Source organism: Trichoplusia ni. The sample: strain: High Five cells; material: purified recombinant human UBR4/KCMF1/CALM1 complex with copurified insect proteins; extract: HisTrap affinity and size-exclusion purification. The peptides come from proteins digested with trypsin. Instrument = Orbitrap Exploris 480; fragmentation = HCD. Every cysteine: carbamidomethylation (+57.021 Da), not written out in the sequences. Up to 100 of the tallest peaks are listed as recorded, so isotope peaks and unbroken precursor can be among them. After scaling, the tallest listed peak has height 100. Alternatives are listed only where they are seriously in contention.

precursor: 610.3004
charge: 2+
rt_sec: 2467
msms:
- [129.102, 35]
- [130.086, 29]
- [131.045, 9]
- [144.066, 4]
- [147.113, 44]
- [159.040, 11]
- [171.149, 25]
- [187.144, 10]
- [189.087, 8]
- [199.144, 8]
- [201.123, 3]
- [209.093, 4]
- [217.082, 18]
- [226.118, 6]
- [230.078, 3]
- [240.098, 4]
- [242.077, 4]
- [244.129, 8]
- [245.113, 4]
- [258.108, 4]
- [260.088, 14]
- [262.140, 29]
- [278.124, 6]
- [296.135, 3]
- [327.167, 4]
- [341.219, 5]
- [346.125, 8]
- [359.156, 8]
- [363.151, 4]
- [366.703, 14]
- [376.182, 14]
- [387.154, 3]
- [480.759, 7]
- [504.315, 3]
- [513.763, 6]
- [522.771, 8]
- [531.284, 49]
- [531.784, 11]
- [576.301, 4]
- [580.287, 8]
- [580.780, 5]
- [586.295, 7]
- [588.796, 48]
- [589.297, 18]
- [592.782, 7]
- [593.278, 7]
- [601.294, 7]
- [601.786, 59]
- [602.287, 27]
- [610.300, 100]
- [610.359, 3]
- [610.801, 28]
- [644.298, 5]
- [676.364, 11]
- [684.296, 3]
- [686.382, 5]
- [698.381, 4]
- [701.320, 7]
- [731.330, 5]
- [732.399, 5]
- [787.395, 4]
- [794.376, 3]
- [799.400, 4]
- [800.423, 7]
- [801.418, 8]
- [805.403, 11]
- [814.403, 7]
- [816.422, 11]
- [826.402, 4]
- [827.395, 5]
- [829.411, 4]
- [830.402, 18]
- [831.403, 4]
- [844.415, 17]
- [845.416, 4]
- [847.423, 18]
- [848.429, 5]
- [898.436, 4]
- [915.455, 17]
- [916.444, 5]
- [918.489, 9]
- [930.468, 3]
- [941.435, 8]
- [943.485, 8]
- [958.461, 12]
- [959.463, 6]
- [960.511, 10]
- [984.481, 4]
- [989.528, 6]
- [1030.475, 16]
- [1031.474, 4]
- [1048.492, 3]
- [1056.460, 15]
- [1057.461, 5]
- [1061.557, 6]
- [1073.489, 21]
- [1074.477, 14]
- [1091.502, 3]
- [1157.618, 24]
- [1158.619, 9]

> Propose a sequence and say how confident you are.
(+43.01)-DTLDRSLNDK (highly likely)

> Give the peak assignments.
y1 (147.113), y2 (262.140), y3 (376.182), y5 (576.301), y6 (732.399), y6++ (366.703), y7 (847.423), y8 (960.511), y8++ (480.759), y9 (1061.557), y9++ (531.284), b1 (159.040), b2 (260.088), b5 (644.298), b6 (731.330), b7 (844.415), b8 (958.461), b9 (1073.489), y1-H2O (129.102), y1-NH3 (130.086), y2-H2O (244.129), y2-NH3 (245.113), y3-NH3 (359.156), y7-H2O (829.411), y7-NH3 (830.402), y8-NH3 (943.485), y9-NH3++ (522.771), b2-H2O (242.077), b7-H2O (826.402), b7-NH3 (827.395), b8-NH3 (941.435), b9-NH3 (1056.460), a1 (131.045), a7 (816.422), a8 (930.468), p-H2O++ (601.294), p-NH3++ (601.786), p++ (610.300), internal SL (201.123), internal ND (230.078), y9++ 13C (531.784), p-NH3++ 13C (602.287), p++ 13C (610.801), y7-NH3 13C (831.403), b7 13C (845.416), y7 13C (848.429), b8 13C (959.463), b9-NH3 13C (1057.461)

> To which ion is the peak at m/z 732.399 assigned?
m/z 732.399 = y6; the last 6 residues (RSLNDK), charge 1+.

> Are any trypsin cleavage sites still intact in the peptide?
Cleavage was missed after R5, for a total of 1.